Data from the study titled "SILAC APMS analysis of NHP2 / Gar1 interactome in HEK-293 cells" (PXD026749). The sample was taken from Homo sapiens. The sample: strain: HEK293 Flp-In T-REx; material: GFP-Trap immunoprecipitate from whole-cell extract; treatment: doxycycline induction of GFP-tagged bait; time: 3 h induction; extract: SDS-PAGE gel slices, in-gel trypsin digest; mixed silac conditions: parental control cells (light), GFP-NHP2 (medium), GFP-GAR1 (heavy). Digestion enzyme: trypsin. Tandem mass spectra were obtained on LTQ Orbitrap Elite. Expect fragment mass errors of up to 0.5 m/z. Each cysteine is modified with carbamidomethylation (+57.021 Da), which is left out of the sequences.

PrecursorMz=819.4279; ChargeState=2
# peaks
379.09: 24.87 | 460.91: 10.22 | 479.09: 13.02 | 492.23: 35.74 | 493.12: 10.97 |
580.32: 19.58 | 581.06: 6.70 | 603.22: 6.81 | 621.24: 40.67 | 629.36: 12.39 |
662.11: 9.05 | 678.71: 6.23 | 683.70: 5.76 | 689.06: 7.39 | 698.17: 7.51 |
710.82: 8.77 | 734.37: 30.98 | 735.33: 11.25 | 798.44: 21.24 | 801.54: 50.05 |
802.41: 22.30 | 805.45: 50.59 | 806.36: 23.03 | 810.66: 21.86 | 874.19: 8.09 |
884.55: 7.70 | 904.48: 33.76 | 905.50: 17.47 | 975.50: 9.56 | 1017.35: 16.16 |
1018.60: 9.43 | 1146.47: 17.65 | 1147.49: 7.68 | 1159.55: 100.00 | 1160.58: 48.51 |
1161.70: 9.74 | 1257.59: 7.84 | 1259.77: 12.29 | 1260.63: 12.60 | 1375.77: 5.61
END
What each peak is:
| m/z | ion |
|---|---|
| 379.09 | y3 |
| 479.09 | b4 |
| 492.23 | y4 |
| 493.12 | y4+i |
| 580.32 | y11²⁺ |
| 603.22 | y5-H2O |
| 621.24 | y5 |
| 734.37 | y6 |
| 735.33 | y6+i |
| 805.45 | y7 |
| 806.36 | y7+i |
| 810.66 | parent-H2O²⁺ |
| 904.48 | y8 |
| 905.50 | y8+i |
| 975.50 | y9 |
| 1017.35 | b10 |
| 1146.47 | b11 |
| 1147.49 | b11+i |
| 1159.55 | y11 |
| 1160.58 | y11+i |
| 1375.77 | y13 |
Hits:
1. FDSEPSAVALELPTR[Label:13C(6)] (near certain, 99%)
Mods: a heavy SILAC label on R15
Calculated monoisotopic mass: 1636.8404 Da
Precursor mass error: +0.5 ppm
Explained intensity: 70%
Cleavages seen: 9 of 14
Taxon: Homo sapiens
Measured neutral mass: 1636.841 Da
Order taken from the database: F1-D2, S3-E4, P5-S6, P13-R15